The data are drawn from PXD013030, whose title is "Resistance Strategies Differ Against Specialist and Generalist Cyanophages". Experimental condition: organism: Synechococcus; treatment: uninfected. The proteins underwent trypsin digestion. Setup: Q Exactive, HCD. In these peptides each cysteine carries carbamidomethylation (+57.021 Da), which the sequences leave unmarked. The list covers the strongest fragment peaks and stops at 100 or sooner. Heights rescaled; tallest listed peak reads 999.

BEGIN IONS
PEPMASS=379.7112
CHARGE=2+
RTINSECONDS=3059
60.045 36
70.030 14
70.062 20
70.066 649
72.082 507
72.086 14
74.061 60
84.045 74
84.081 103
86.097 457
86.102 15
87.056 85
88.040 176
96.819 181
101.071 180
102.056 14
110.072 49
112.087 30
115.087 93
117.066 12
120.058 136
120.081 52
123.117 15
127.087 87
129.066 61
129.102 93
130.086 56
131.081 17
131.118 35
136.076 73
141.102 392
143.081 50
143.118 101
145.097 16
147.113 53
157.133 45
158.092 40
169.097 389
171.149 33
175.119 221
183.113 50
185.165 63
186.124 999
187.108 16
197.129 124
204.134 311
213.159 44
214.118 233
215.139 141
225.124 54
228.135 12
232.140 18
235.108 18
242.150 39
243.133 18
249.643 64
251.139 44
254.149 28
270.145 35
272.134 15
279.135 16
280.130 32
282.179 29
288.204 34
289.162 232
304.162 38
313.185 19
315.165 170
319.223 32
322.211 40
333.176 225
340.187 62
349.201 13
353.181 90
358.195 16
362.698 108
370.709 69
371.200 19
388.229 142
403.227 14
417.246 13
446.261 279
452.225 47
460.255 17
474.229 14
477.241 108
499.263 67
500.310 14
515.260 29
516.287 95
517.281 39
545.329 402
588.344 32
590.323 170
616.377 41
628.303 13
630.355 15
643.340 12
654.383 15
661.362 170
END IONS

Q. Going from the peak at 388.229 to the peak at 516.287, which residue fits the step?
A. The residue matching the gap of 128.058 is glutamine (Q), residue mass 128.059.

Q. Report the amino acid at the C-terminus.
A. That is arginine (R).

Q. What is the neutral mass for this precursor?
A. M = (m/z − 1.00728) × 2 = 757.408 Da.

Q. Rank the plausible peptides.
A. ELQVGGR
Confidence in the match: 95%

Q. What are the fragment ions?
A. 175.119 (y1) | 232.140 (y2) | 289.162 (y3) | 388.229 (y4) | 516.287 (y5) | 243.133 (b2) | 158.092 (y1-NH3) | 272.134 (y3-NH3) | 499.263 (y5-NH3) | 225.124 (b2-H2O) | 353.181 (b3-H2O) | 102.056 (a1) | 215.139 (a2) | 370.709 (precursor-H2O++) | 214.118 (internal-VGG) | 72.082 (immonium V) | 84.045 (immonium E-H2O) | 86.097 (immonium L/I) | 101.071 (immonium Q) | 112.087 (immonium R-NH3)

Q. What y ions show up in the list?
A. y1, y2, y3, y4 and y5.